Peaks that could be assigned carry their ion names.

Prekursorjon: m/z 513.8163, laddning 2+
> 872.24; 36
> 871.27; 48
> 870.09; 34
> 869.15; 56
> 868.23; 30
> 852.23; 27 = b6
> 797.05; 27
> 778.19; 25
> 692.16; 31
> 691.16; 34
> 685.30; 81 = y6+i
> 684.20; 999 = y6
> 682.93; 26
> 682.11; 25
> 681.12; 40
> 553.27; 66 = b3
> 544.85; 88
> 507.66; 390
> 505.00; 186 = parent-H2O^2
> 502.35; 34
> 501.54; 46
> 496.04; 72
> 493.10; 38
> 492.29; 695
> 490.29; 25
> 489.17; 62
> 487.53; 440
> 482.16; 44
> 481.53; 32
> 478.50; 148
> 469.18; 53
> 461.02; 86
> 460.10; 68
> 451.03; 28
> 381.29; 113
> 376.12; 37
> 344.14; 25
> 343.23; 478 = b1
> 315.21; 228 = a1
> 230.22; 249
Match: [TMT6plex]-IPLQNGR
Conf.: 0.80
Measured neutral mass: 1025.618 Da

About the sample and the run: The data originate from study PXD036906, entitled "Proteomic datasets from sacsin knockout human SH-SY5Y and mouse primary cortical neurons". This one is from Mus musculus. The protein sample was treated with trypsin for digestion. Fragmentation method: CID. Fragment m/z values are accurate only to about 0.5.